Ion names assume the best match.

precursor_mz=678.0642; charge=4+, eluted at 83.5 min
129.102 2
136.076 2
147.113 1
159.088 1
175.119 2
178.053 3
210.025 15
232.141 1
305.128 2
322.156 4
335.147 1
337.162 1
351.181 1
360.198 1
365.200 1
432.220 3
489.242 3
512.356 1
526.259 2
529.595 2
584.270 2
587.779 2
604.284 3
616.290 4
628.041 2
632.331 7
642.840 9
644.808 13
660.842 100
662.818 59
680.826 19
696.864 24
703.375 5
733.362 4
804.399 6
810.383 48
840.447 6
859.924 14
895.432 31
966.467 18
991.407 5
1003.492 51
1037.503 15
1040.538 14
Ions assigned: y1+ 175.119, y2+ 232.141, y4+ 489.242, y10++ 587.779, y11++ 616.290, y14++ 810.383, y15++ 859.924, y16++ 895.432, y8+ 966.467, b11+ 991.407, y9+ 1037.503
Putative peptide: TGAM[Oxidation]NSGDGIAVGW[Dioxidation]LGHASFKDQEGR [possible]
Precursor neutral mass: 2708.228 Da

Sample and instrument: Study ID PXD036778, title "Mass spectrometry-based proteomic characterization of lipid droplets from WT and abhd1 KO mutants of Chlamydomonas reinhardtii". Species sampled: Chlamydomonas reinhardtii. Sample conditions: material: isolated lipid droplets; treatment: nitrogen starvation; genotype: abhd1-1 knockout. Digest: trypsin. Spectra from Q Exactive HF.